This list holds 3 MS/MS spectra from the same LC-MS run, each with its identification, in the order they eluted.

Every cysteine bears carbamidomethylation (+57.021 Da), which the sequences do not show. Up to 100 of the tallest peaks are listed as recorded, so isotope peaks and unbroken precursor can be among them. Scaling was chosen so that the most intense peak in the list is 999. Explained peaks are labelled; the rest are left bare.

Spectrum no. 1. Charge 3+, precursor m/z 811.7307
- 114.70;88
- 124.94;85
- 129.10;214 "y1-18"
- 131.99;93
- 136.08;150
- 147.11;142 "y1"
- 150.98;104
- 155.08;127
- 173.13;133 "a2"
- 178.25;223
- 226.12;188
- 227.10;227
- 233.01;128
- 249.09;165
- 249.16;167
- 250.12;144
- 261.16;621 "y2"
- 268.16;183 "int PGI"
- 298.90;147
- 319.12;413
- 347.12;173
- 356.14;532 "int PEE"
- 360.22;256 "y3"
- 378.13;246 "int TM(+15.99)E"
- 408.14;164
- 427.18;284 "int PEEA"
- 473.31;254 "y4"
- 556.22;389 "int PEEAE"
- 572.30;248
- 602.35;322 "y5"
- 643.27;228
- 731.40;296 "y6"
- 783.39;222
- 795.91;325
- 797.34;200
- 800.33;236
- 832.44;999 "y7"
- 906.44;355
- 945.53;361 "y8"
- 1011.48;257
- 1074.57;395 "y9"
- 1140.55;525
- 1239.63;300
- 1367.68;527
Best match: LSPEEAESPGITM(+15.99)EITEELVNK with an M+1 precursor
Confidence: 85%
Molecular formula: C103H170N24O41S

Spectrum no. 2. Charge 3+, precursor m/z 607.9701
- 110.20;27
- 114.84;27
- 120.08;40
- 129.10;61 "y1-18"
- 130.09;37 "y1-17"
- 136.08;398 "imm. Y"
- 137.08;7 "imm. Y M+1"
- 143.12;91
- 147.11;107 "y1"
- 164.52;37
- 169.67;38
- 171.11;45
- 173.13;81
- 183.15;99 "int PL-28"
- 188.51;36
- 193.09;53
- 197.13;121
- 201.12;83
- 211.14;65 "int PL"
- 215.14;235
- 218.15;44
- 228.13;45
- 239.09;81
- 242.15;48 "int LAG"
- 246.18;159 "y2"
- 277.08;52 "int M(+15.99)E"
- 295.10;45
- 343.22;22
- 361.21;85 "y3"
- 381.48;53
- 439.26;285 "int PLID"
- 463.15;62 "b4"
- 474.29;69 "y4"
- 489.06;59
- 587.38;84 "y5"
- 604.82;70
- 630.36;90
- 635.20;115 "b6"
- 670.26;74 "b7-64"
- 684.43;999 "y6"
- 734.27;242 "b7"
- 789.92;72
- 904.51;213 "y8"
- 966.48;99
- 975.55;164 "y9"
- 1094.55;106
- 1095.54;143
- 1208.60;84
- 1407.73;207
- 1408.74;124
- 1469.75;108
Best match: DAM(+15.99)EN(+0.98)GVLAGYPLIDVK
Confidence: 90%
Molecular formula: C80H128N18O28S | Mass error: +1.0 ppm

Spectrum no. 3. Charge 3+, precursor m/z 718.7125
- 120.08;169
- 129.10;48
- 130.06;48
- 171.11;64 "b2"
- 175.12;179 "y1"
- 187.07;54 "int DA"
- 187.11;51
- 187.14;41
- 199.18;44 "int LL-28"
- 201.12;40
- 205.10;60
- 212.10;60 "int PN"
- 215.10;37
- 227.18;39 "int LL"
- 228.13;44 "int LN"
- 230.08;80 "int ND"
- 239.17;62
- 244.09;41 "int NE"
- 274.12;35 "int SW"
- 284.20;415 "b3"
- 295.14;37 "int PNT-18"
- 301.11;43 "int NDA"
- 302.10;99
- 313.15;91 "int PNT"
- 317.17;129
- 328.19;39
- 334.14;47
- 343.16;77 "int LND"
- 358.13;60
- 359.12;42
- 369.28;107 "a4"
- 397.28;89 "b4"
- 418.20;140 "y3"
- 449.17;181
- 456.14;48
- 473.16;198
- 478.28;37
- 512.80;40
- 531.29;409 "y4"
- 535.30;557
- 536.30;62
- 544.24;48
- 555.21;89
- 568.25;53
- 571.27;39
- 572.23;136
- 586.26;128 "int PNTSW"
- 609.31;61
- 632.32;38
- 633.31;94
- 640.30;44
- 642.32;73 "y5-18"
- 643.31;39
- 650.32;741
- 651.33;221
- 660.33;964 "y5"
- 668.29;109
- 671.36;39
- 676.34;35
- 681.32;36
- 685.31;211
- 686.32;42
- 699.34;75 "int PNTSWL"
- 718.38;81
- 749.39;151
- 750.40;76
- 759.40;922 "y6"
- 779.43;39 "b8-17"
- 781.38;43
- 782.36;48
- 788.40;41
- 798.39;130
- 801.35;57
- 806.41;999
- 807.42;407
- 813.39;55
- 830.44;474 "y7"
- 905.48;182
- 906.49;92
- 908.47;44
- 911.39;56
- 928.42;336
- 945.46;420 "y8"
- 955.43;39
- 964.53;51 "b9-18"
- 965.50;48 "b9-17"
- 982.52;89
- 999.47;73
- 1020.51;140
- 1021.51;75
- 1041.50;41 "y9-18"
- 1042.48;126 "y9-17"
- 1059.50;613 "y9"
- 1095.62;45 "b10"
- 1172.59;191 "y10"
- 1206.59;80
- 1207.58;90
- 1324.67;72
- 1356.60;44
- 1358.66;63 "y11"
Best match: IGLLPNTSWLNDAVELNER
Confidence: 99%
Molecular formula: C95H152N26O31 | Mass error: +1.8 ppm | Cleavage: one end was not made by the enzyme

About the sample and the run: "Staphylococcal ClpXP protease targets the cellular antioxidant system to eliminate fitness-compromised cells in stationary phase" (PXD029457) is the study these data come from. Species of origin: Staphylococcus aureus. Digestion of the proteins employed trypsin. The instrument used was Orbitrap Fusion Lumos.